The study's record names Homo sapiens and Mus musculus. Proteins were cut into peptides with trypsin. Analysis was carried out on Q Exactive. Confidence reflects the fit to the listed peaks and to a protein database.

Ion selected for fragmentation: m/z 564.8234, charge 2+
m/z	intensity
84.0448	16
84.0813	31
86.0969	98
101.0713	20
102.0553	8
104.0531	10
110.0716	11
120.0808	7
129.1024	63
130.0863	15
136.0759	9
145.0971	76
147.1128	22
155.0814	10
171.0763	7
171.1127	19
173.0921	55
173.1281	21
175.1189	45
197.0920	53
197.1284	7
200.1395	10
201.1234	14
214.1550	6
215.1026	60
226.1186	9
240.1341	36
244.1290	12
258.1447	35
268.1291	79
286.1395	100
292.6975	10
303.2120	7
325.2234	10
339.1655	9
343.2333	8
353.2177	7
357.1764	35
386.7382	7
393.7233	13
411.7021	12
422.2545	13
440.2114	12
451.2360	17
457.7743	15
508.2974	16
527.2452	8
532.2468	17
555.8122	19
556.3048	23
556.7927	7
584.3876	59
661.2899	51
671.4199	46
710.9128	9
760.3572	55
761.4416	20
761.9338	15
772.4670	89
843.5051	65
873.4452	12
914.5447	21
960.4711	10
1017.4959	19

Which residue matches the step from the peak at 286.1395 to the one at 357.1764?
With a residue mass of 71.0371, alanine (A) matches the gap of 71.0369.

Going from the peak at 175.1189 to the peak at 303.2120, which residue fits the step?
Peak-to-peak difference 128.0931; matches lysine (K), residue mass 128.0950.

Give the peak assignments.
175.1189 is y_1+, 303.2120 is y_2+, 584.3876 is y_5+, 292.6975 is y_5++, 671.4199 is y_6+, 772.4670 is y_7+, 386.7382 is y_7++, 843.5051 is y_8+, 422.2545 is y_8++, 914.5447 is y_9+, 457.7743 is y_9++, 508.2974 is y_10++, 215.1026 is b_2+, 286.1395 is b_3+, 357.1764 is b_4+, 197.0920 is b_2-H2O+, 268.1291 is b_3-H2O+, 339.1655 is b_4-H2O+, 440.2114 is b_5-H2O+, 527.2452 is b_6-H2O+, 258.1447 is a_3+, 555.8122 is prec-H2O++, 556.3048 is prec-NH3++, 145.0971 is internal-TA-CO, 155.0814 is internal-TA-H2O, 173.0921 is internal-TA, 226.1186 is internal-TAA-H2O, 244.1290 is internal-TAA, 84.0813 is imm. K-NH3, 86.0969 is imm. L/I

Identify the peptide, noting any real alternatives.
- [+42.0106]-ATAATSPALKR	secure, 99%
Probable second peptide in the scan: LGSLVENNER (2+, m/z 565.79): 171.1127 is b_2+, 532.2468 is y_4+, 661.2899 is y_5+, 760.3572 is y_6+, 873.4452 is y_7+, 960.4711 is y_8+, 1017.4959 is y_9+